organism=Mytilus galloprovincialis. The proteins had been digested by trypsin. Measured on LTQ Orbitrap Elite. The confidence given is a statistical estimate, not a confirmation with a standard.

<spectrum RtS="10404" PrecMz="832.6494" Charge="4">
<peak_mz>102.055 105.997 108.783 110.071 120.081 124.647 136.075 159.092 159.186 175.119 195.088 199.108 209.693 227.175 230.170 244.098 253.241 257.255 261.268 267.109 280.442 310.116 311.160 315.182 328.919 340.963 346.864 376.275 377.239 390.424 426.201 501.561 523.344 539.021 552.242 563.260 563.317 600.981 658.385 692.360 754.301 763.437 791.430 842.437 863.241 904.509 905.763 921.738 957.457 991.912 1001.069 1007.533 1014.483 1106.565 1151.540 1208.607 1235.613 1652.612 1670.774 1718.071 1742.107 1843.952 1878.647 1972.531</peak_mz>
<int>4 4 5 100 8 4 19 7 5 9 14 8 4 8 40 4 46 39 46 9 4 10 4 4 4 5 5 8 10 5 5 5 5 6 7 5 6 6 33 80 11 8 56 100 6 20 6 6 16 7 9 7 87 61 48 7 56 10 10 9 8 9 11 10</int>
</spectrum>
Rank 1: [+229.1629]-FWEVISDEHGIDPTGTYHGDS[-18.0106]DLQLER (prob. 80%) / [+229.1629]-FWEVISDEHGIDPTGTYHGDSD[-18.0106]LQLER (prob. 10%)
Precursor neutral mass: 3326.568 Da
Fragment assignments (first sequence): 102.055 [immonium E] | 110.071 [immonium H] | 120.081 [immonium F] | 136.075 [immonium Y] | 159.092 [immonium W] | 175.119 [y1] | 195.088 [int. HG] | 199.108 [int. PT] | 230.170 [intact tag] | 267.109 [int. EH] | 310.116 [int. HGD] | 377.239 [b1] | 426.201 [int. S[-18.0106]DLQ] | 563.317 [b2] | 658.385 [y5] | 692.360 [b3] | 763.437 [a4] | 791.430 [b4] | 842.437 [y7] | 904.509 [b5] | 957.457 [y8] | 1014.483 [y9] | 1106.565 [b7] | 1151.540 [y10] | 1235.613 [b8] | 1670.774 [y15]